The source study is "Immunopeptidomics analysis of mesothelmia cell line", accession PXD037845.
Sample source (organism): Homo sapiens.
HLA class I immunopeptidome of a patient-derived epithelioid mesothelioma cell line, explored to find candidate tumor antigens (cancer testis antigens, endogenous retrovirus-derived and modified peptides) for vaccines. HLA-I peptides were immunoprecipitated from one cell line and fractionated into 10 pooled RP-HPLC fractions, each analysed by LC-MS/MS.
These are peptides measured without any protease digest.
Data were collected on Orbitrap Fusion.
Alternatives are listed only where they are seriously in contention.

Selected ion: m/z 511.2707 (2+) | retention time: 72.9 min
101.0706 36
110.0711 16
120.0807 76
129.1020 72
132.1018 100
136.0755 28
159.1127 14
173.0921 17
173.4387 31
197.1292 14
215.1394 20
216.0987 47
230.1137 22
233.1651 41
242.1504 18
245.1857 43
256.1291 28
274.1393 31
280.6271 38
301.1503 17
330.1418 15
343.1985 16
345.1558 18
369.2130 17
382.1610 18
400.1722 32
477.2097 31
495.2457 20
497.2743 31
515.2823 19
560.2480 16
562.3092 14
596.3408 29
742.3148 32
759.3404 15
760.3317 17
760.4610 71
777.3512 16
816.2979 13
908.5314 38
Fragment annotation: 132.1018 y(1)+ +L, 245.1857 y(2)+ +L, 216.0987 b(2)+ +SQ, 330.1418 b(3)+ +N, 477.2097 b(4)+ +F, 777.3512 b(7)+ +TQA, 560.2480 b(5)-H2O+, 759.3404 b(7)-H2O+, 760.3317 b(7)-NH3+, 301.1503 int TQA, 101.0706 imm Q, 120.0807 imm F
Candidates, best first: {"SQNFTQALL": "near certain"}
Modifications: none
Chemical formula: C45H72N12O15
Monoisotopic mass: 1020.5240 Da
Mass error: +2.8 ppm
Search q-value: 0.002
Protein match: Ribosomal biogenesis protein LAS1L (LAS1L, Q9Y4W2)
Residues: 391-399
Neutral mass: 1020.527 Da
Residues the ladder does not order: S1-Q2, T5-A7